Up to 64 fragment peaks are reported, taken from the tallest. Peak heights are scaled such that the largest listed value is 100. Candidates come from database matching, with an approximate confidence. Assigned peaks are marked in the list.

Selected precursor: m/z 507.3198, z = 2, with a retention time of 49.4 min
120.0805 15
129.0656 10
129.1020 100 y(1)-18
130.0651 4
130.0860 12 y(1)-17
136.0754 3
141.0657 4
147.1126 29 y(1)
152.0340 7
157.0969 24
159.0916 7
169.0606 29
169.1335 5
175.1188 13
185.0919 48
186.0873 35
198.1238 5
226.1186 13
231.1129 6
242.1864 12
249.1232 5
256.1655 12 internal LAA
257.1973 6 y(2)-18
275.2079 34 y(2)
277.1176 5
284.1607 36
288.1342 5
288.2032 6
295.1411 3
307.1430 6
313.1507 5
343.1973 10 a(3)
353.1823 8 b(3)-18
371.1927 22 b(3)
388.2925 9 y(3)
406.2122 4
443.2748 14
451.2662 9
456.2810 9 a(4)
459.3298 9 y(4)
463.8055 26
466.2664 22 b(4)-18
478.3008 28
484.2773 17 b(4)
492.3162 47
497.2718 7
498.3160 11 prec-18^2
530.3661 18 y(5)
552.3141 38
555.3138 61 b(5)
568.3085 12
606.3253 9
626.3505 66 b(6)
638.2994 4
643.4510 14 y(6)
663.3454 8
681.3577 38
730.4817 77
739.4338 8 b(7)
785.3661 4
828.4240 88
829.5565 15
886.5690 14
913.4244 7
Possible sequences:
#1 QELLAALKK 40%
#2 QELALALKK 35%

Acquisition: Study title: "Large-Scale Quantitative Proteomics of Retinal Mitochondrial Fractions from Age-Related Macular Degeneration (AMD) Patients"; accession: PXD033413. Species sampled: Homo sapiens. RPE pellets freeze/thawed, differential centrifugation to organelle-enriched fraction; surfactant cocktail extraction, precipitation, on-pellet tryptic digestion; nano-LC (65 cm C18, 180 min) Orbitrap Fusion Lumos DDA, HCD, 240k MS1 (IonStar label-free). Recorded for this sample: material: retinal pigment epithelium, organelle-enriched fraction; clinical group: early AMD (Minnesota Grading System stage 2). Peptides were produced with trypsin as the protease. Instrument = Orbitrap Fusion Lumos.